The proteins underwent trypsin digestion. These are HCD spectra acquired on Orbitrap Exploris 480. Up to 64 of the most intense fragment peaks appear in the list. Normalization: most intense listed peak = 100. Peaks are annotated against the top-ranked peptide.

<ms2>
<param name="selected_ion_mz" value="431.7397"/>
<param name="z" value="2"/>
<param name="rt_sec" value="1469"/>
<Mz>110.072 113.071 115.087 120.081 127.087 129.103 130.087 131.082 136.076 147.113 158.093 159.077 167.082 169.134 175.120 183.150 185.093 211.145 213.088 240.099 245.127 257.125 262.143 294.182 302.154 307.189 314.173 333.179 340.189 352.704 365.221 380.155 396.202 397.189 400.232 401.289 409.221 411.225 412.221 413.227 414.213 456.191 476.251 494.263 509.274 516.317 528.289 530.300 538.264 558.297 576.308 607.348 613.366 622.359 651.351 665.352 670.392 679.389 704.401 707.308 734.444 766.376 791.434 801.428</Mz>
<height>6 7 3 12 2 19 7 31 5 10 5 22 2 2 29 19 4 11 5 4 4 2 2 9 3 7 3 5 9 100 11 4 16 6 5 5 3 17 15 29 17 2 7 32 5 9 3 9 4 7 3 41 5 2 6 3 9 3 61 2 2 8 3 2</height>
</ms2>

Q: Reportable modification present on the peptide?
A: None to report.

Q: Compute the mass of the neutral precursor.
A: 861.465 Da, i.e. (m/z − 1.00728) × 2.

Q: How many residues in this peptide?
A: 8 residues in total.

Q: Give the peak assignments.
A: immonium F at 120.081 | y1-H2O at 129.103 | y1-NH3 at 130.087 | a2 at 131.082 | y1 at 147.113 | b2 at 159.077 | int. SP-H2O at 167.082 | int. PL-CO at 183.150 | int. SP at 185.093 | int. PL at 211.145 | y2 at 294.182 | int. LEA at 314.173 | int. PLE at 340.189 | y6²⁺ at 352.704 | y3 at 365.221 | int. PLEA at 411.225 | y4-H2O at 476.251 | y4 at 494.263 | int. PLEAF at 558.297 | y5 at 607.348 | y6 at 704.401 | y7 at 791.434

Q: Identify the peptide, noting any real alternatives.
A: ASPLEAFK (prob. 0.99)

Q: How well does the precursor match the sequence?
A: The deviation from the calculated m/z of 431.7371 is +6.1 ppm.

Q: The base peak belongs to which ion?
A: m/z 352.704 is assigned as y6²⁺, that is, the last 6 residues (PLEAFK), charge 2+.

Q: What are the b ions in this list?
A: b2.